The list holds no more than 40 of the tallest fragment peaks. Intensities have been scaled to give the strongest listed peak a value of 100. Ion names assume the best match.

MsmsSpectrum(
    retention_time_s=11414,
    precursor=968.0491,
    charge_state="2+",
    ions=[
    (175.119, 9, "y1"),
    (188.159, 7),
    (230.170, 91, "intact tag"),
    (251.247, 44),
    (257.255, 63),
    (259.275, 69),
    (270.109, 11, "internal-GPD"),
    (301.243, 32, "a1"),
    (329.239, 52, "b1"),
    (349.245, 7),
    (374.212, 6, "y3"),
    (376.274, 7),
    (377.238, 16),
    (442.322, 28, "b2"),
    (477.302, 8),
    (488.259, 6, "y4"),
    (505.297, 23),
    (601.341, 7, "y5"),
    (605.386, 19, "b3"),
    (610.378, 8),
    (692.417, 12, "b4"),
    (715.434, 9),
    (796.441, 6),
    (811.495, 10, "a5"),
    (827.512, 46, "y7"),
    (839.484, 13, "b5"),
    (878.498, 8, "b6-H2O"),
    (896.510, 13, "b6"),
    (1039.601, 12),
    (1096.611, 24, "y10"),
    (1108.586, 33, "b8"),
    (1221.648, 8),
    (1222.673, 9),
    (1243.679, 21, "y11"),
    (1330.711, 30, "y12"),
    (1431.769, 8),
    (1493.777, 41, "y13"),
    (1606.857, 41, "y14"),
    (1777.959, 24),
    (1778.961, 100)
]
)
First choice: [TMT6plex]-VIYSFGPDIILNQAR [99%]
Modified residues: a TMT 6/10/11-plex tag on the N-terminus; Theoretical neutral mass: 1934.0828 Da; Backbone bonds with an ion: 11 of 14; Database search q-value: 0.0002; Source protein: Trifunctional enzyme subunit alpha, mitochondrial (MGAL_10B033388, A0A8B6CMG1); Position in protein: 272-286; Taxon: Mytilus galloprovincialis; Precursor neutral mass: 1934.084 Da; Order not shown by the fragments: P7-D8, Q13-A14
Probably co-isolated: [TMT6plex]-FQPIYYVADSFK[TMT6plex], 2+, precursor 968.53. Ions: 376.274 -> y1, 505.297 -> b2, 610.378 -> y3, 715.434 -> b4, 796.441 -> y5, 1431.769 -> y10

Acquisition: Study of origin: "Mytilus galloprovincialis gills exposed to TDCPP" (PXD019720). The sample under study is from Mytilus galloprovincialis. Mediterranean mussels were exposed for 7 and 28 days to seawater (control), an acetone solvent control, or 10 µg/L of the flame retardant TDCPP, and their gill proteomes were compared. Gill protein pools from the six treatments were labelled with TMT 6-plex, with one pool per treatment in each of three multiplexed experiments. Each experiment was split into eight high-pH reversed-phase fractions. Proteins were cut into peptides with trypsin. Note that the instrument was LTQ Orbitrap Elite.